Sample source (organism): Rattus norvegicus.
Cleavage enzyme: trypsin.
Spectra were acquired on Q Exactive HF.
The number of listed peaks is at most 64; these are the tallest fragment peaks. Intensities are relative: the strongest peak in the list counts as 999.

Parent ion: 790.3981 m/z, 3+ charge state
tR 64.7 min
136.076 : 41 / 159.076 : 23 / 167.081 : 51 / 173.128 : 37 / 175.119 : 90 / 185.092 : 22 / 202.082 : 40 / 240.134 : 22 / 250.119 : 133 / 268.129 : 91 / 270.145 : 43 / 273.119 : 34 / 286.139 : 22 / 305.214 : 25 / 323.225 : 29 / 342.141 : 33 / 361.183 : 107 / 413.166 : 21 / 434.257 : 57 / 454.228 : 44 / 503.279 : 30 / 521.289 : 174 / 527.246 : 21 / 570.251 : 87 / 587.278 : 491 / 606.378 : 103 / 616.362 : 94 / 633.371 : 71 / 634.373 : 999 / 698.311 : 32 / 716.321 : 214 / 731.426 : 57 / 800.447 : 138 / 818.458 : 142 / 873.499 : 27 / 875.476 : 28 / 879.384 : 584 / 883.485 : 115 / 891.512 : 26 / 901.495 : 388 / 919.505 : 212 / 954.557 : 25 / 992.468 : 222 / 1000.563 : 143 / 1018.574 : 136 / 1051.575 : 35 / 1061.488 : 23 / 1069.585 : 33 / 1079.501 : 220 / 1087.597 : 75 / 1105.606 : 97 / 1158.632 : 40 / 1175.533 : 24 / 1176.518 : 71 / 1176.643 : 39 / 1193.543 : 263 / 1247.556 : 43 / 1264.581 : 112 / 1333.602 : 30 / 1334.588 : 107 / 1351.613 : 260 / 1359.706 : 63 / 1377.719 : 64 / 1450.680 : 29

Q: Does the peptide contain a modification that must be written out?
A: Yes; a TMTpro tag on the N-terminus.

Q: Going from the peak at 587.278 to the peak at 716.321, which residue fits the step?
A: Spacing 129.043 -> glutamate (E), residue mass 129.043.

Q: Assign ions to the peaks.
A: 634.373 b3; 879.384 y7; 587.278 y5; 901.495 b6-H2O; 1193.543 y10; 1351.613 y12; 992.468 y8; 1079.501 y9; 716.321 y6; 919.505 b6; 521.289 b2; 1000.563 b7-H2O; 818.458 b5; 800.447 b5-H2O; 1018.574 b7; 1264.581 y11; 361.183 y3; 1334.588 y12-NH3; 606.378 a3; 1105.606 b8; 616.362 b3-H2O; 268.129 PST-H2O internal; 175.119 y1; 570.251 y5-NH3; 1087.597 b8-H2O; 1176.518 y10-NH3; 1377.719 b11; 1359.706 b11-H2O; 731.426 b4; 434.257 b1; 167.081 PS-H2O internal; 1247.556 y11-NH3; 136.076 Y immonium; 202.082 NS internal; 1158.632 b9-H2O; 1176.643 b9; 273.119 SAN internal; 698.311 y6-H2O; 1333.602 y12-H2O; 503.279 b2-H2O; 1450.680 y13; 891.512 a6; 305.214 cleaved tag; 1175.533 y10-H2O; 159.076 SA internal; 1061.488 y9-H2O; 185.092 PS internal; 286.139 PST internal; 413.166 EPEG internal

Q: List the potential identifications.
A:
* [+304.2071]-ESLPSTVSANSLYEPEGER	very high, 99%

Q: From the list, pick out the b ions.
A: b1, b2, b3, b4, b5, b6, b7, b8, b9 and b11.

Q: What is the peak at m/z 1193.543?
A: The peak at m/z 1193.543 is y10: the last 10 residues (NSLYEPEGER), charge 1+.

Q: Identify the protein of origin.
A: Arf-GAP with coiled-coil, ANK repeat and PH domain-containing protein 2 (Acap2, Q5FVC7), residues 566 to 584; it is shared, with other genes numbering 1.

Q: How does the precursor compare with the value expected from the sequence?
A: That is an error of +0.2 ppm, since the calculated m/z is 790.3979.